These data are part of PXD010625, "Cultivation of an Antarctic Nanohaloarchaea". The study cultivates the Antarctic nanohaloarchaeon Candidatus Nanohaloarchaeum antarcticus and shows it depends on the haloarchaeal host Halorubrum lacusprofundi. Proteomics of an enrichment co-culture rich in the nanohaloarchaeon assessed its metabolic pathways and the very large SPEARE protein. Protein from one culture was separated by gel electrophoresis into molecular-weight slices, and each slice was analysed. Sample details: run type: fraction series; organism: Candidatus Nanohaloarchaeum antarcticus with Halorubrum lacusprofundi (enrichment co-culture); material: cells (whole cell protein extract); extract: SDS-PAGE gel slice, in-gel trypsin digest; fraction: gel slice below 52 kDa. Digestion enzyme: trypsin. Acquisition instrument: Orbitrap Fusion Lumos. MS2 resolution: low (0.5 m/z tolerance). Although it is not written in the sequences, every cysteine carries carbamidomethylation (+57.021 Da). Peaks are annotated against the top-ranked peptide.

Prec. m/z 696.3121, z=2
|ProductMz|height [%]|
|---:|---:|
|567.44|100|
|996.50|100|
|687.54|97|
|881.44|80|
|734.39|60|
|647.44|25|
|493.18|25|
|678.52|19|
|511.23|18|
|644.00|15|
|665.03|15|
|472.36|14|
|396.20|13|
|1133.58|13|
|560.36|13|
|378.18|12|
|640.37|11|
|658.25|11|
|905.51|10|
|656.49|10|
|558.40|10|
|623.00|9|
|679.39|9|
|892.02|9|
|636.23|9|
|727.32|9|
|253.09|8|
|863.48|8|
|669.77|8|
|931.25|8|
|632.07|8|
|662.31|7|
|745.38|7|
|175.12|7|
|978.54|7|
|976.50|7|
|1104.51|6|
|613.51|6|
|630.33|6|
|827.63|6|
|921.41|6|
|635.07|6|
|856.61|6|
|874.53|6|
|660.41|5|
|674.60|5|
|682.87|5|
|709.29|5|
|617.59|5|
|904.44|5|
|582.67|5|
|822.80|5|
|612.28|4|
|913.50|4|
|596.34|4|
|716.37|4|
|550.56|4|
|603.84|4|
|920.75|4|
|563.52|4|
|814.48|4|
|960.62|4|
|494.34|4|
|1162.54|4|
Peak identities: 175.12 (y(1) +R), 560.36 (y(6)), 647.44 (y(7) +S), 734.39 (y(8) +S), 881.44 (y(9) +F), 996.50 (y(10) +D), 1133.58 (y(11) +H), 567.44 (y(11)^2), 632.07 (y(12)^2 +E), 396.20 (b(3) +EEH), 511.23 (b(4) +D), 658.25 (b(5) +F), 745.38 (b(6) +S), 976.50 (b(9) +SSG), 1104.51 (b(11) +GA), 716.37 (y(8)-18), 863.48 (y(9)-18), 978.54 (y(10)-18), 558.40 (y(11)-18^2), 623.00 (y(12)-18^2), 378.18 (b(3)-18), 493.18 (b(4)-18), 640.37 (b(5)-18), 727.32 (b(6)-18), 814.48 (b(7)-18), 687.54 (precursor-18^2), 494.34 (b(4)-18 isotope)
Top hit: EEHDFSSSGGAIR
Estimated confidence: 0.99
Modifications: none
Precursor mass error: -1.2 ppm
Intensity explained: 72%
Bond coverage: 10 of 12
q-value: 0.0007